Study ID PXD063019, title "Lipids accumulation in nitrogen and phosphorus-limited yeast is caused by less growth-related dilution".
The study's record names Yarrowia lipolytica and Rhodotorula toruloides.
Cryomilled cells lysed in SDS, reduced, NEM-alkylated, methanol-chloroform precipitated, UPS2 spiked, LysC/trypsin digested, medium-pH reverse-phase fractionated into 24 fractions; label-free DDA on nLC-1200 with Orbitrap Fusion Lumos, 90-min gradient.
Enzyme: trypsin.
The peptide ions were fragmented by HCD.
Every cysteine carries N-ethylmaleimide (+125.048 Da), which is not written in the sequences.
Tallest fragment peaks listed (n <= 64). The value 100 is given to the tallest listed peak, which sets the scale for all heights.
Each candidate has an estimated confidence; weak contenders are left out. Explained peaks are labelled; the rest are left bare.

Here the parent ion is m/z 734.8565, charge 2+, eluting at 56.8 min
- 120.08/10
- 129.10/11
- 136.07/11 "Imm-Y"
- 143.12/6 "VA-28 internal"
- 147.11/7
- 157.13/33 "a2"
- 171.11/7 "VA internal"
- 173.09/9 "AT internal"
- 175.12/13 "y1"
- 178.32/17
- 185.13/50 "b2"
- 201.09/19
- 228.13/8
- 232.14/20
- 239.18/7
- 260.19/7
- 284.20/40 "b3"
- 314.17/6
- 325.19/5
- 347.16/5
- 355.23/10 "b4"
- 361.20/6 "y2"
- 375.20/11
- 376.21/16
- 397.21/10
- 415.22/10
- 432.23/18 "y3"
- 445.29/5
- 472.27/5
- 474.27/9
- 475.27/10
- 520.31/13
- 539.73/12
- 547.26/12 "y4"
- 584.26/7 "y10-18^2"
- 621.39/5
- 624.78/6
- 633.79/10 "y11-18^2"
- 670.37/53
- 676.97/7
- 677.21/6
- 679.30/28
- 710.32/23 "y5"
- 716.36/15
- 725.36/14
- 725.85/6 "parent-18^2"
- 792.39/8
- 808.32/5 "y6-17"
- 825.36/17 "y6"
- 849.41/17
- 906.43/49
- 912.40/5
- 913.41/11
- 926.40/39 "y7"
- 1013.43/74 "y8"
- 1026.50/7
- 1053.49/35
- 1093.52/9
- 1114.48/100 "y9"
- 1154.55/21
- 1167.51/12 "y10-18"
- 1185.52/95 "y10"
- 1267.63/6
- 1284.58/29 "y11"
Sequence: ALVATSTDYDAWR
Match confidence: 0.99
Runners-up: -
Modified residues: none; Formula: C65H97N17O22; Calculated monoisotopic mass: 1467.6994 Da; Matched intensity: 55%; Backbone bonds with an ion: 11 of 12; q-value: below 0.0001; Measured neutral mass: 1467.698 Da; Order not fixed by the main ion series: A1-L2